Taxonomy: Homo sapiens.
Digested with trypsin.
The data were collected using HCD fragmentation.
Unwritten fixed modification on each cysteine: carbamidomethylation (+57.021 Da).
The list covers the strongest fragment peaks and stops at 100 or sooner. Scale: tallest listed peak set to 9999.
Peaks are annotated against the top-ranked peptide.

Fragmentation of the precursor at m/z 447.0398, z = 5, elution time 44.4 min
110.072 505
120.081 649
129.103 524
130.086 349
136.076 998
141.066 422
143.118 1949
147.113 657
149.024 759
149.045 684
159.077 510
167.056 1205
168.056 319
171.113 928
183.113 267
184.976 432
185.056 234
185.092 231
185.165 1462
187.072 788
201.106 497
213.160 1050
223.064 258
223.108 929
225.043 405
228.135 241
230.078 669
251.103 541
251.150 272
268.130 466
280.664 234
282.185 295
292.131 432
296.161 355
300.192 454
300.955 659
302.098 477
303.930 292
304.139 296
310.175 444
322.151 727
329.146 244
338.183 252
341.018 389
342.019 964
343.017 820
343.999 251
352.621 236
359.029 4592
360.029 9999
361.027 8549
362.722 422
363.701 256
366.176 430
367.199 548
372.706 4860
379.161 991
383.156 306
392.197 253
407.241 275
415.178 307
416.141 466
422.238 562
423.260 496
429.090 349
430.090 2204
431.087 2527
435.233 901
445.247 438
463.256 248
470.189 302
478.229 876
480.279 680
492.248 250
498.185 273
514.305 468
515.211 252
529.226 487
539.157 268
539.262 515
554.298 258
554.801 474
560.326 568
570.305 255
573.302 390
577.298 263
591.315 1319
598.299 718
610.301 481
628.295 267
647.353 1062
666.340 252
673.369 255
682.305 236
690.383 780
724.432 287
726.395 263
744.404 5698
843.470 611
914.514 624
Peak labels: H immonium at 110.072, y1-H2O at 129.103, y1-NH3 at 130.086, Y immonium at 136.076, y1 at 147.113, a2 at 185.165, b2 at 213.160, y4++ at 280.664, b3-H2O at 282.185, b3 at 300.192, int GED at 302.098, int PSH-H2O at 304.139, y2 at 310.175, int PSH at 322.151, int DNV at 329.146, int SHL at 338.183, y6-H2O++ at 363.701, y6++ at 372.706, int SYQ at 379.161, int GEDN at 416.141, y7++ at 422.238, y3 at 423.260, int PSHL at 435.233, b4-H2O at 445.247, b4 at 463.256, int VSYQ at 478.229, y4 at 560.326, b5-H2O at 573.302, b5 at 591.315, int PSHLY at 598.299, y5 at 647.353, b6 at 690.383, y6-H2O at 726.395, y6 at 744.404, y7 at 843.470, y8 at 914.514
Peptide call: IVSYQVIGEDNVAVPSHLYK (confidence 0.99)
Modifications: none; Chemical formula: C102H159N25O31; Explained intensity: 36%; Protein: Nuclease EXOG, mitochondrial (EXOG, Q9Y2C4); Location: 211-230; Protein's organism: Homo sapiens; Observed mass: 2230.163 Da